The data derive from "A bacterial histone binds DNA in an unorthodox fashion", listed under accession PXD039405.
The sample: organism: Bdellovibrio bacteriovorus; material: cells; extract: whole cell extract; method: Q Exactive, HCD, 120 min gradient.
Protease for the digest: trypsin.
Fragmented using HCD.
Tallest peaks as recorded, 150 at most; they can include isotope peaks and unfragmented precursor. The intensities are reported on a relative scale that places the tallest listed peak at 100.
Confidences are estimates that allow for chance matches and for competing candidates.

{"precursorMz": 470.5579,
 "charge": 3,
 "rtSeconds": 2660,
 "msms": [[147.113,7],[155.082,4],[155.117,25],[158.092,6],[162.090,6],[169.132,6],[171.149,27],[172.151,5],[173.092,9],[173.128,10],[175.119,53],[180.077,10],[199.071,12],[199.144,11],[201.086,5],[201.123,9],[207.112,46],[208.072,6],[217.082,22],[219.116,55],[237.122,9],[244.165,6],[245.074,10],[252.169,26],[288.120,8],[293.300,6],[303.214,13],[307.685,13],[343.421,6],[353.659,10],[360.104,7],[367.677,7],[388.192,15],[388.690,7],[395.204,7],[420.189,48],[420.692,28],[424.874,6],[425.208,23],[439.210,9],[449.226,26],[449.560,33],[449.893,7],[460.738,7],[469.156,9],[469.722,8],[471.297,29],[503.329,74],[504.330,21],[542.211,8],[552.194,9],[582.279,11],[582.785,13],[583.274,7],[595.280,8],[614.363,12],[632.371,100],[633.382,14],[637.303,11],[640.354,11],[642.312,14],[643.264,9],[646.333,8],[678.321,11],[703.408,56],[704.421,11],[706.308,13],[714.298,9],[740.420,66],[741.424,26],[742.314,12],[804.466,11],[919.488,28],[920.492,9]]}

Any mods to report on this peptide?
Affirmative: oxidation on M1.

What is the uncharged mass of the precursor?
Multiplying (m/z − 1.00728) by 3 gives a neutral mass of 1408.652 Da.

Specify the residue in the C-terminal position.
Arginine, R.

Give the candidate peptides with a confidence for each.
M(+15.99)VDEDTAESIKR
Certainty: 99%

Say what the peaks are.
632.371 -> y5, 503.329 -> y4, 703.408 -> y6, 219.116 -> a2, 175.119 -> y1, 449.560 -> parent-CH4SO+++ 13C, 919.488 -> y8, 252.169 -> y4++, 449.226 -> parent-CH4SO+++, 504.330 -> y4 13C, 582.785 -> y10++ 13C, 307.685 -> y5-H2O++, 303.214 -> y2, 614.363 -> y5-H2O, 582.279 -> y10++, 920.492 -> y8 13C, 714.298 -> b7-CH4SO, 542.211 -> b5-CH4SO, 288.120 -> int DTA, 360.104 -> int DED, 449.893 -> parent-CH4SO+++ 13C2, 158.092 -> y1-NH3

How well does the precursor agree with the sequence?
Theoretical m/z = 470.5574, thus error = +1.0 ppm.

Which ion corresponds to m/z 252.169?
m/z 252.169, ion y4++, the last 4 residues (SIKR), charge 2+.

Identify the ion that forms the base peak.
m/z 632.371: y5, the last 5 residues (ESIKR), charge 1+.